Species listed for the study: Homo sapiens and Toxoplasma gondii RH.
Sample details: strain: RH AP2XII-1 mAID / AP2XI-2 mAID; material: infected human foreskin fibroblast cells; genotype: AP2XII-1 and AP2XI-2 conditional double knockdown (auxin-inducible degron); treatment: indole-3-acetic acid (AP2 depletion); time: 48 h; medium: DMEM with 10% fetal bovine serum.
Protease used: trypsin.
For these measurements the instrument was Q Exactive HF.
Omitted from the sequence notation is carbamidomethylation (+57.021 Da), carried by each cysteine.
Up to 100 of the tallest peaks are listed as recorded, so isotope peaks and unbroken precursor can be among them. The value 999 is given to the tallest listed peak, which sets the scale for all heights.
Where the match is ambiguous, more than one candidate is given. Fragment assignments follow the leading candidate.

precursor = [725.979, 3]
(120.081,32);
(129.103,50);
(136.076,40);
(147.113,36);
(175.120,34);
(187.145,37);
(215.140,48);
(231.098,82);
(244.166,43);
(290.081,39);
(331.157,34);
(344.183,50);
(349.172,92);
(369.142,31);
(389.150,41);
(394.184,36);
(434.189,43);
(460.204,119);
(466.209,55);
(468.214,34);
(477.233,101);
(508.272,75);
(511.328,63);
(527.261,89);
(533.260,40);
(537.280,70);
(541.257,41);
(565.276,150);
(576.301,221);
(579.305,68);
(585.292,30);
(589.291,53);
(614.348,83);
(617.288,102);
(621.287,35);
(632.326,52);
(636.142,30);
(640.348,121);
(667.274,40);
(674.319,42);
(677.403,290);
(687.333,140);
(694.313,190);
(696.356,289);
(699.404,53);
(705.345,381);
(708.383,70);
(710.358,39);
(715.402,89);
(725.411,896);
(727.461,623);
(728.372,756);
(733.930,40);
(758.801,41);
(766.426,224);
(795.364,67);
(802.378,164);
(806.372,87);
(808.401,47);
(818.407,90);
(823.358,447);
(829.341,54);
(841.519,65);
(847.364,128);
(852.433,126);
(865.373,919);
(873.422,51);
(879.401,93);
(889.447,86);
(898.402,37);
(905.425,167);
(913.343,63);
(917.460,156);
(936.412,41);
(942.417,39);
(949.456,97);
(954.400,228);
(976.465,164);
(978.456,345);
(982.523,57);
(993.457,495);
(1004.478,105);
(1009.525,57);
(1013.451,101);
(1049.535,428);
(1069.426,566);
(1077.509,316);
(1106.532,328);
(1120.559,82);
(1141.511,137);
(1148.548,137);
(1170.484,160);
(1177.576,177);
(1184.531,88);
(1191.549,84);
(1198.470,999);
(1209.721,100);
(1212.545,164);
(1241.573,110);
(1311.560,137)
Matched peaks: b11 (1198.470), y7 (865.373), b10 (1069.426), b8 (823.358), y6 (705.345), y8 (978.456), b9 (954.400), y5 (576.301), b7 (694.313), b6 (565.276), y6-18 (687.333), b12 (1311.560), y7-18 (847.364), y4-17 (460.204), y4 (477.233), y3 (349.172), a6 (537.280), a8 (795.364), b5 (466.209), a2 (129.103), int(CEV) (389.150), y1 (147.113), y3-18 (331.157)
Call: GVGDHVEEMDELCEVQSDK
Match confidence: 0.99
PTMs: only the fixed ones
Share of listed intensity explained: 36%
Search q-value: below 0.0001
Residues whose order the peaks leave open: G1-H5, S17-D18
Probably co-isolated: TELLSSADVVDGDK, 2+, precursor 724.86. Ions: b2 (231.098), b3 (344.183), y4 (434.189), y5 (533.260), y6 (632.326), y9 (905.425)